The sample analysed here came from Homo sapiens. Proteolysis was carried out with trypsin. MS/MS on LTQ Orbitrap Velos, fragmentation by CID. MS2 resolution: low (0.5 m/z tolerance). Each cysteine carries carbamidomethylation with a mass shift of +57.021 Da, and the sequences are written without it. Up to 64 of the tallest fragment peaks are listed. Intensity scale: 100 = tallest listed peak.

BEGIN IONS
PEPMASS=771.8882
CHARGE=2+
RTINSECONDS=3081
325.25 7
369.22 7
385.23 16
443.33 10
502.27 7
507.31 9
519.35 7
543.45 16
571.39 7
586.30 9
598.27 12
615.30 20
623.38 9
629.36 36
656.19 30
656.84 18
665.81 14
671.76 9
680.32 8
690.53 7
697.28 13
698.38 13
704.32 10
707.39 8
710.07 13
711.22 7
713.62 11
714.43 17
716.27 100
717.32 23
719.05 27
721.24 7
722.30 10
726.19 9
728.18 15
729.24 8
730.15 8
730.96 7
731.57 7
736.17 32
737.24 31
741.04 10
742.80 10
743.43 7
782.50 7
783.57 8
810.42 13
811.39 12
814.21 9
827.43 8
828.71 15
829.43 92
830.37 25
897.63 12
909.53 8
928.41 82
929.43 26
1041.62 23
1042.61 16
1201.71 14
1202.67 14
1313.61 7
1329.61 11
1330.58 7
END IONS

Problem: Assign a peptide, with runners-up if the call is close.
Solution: VNQCIVISGESGSGK(+8.01) - near certain, 99%

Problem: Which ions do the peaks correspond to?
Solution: 716.27 = y8, 829.43 = y9, 928.41 = y10, 629.36 = y7, 929.43 = y10 M+1, 830.37 = y9 M+1, 717.32 = y8 M+1, 1041.62 = y11, 615.30 = b5, 714.43 = b6, 1042.61 = y11 M+1, 1201.71 = y12, 1202.67 = y12 M+1, 698.38 = y8-H2O, 810.42 = b7-NH3, 697.28 = b6-NH3, 598.27 = b5-NH3, 1329.61 = y13, 722.30 = y14++, 443.33 = y5, 827.43 = b7, 1313.61 = b13-H2O, 325.25 = b3-NH3, 502.27 = b4, 1330.58 = y13 M+1

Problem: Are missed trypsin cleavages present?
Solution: None present.